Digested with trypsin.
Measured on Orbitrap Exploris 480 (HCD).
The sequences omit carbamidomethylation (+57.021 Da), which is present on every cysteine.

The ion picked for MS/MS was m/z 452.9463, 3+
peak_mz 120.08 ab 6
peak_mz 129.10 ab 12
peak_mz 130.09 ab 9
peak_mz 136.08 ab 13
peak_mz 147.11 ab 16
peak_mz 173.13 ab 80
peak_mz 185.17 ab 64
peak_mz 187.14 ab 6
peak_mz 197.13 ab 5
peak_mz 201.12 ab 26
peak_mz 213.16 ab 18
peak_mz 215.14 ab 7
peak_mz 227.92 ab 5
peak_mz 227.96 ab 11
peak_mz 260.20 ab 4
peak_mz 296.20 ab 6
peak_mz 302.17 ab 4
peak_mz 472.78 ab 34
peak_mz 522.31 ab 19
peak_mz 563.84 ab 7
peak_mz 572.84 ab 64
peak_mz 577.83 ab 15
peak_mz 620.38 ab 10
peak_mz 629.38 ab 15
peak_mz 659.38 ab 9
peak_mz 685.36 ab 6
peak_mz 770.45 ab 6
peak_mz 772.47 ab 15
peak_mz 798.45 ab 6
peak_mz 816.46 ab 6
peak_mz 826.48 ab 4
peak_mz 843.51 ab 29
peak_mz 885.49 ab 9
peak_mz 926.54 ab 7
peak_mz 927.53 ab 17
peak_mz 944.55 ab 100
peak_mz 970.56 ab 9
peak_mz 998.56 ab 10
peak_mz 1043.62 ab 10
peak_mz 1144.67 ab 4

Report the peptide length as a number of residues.
Residues: 12.

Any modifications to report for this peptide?
Modifications to report: none.

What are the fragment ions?
147.11	y1+
260.20	y2+
659.38	y5+
772.47	y6+
843.51	y7+
944.55	y8+
472.78	y8++
1043.62	y9+
522.31	y9++
1144.67	y10+
572.84	y10++
629.38	y11++
213.16	b2+
129.10	y1-H2O+
130.09	y1-NH3+
826.48	y7-NH3+
926.54	y8-H2O+
927.53	y8-NH3+
563.84	y10-H2O++
620.38	y11-H2O++
296.20	b3-H2O+
185.17	a2+
173.13	int TV-CO
187.14	int LT-CO
197.13	int LT-H2O
201.12	int TV
215.14	int LT
302.17	int TVT

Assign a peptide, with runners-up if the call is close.
VLTVTAIRENLK
Assignment confidence: almost certain

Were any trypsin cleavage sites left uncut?
Missed after R8; count 1.